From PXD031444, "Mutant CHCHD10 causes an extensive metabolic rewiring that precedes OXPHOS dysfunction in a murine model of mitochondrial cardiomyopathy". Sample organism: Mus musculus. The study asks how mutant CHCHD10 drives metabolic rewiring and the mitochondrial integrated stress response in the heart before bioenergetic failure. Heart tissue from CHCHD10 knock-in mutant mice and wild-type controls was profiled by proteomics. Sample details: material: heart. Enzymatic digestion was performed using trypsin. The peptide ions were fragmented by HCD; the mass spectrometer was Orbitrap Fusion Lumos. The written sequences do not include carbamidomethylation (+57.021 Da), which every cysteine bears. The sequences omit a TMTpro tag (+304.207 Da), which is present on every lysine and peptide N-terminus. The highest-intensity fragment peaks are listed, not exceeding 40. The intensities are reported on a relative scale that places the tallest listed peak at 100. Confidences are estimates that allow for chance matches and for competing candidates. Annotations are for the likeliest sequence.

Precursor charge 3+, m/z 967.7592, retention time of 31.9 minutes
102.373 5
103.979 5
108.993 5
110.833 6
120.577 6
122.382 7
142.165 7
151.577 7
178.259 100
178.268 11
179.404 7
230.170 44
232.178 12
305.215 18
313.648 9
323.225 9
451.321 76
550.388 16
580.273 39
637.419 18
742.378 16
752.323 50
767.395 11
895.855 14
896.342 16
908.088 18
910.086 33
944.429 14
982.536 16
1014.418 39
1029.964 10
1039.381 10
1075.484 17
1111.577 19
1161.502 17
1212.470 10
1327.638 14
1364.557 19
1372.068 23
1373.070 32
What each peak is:
* 451.321 = y1 +K
* 550.388 = y2 +V
* 637.419 = y3 +S
* 982.536 = y6 +ANC
* 1111.577 = y7 +E
* 1327.638 = y9 +TD
* 742.378 = y10^2+ +R
* 944.429 = y13^2+ +CED
* 1075.484 = y15^2+ +FD
* 1161.502 = y17^2+ +GD
* 580.273 = b2 +CD
* 752.323 = b4 +GD
* 1014.418 = b6 +FD
* 895.855 = b12^2+
* 305.215 = cleaved tag
Proposed peptide: CDGDFDCEDRTDEANCSVK
Estimated confidence: near certain
Alternative assignments: none in contention
Modified residues: only the fixed ones
Explained intensity: 48%
Backbone bonds with an ion: 10 of 18
Protein match: Basement membrane-specific heparan sulfate proteoglycan core protein (Hspg2, Q05793)
Protein positions: 344-362
Observed mass: 2900.256 Da
Order not shown by the fragments: C1-D2, G3-D4, F5-D6, C7-D9, T11-D12, A14-C16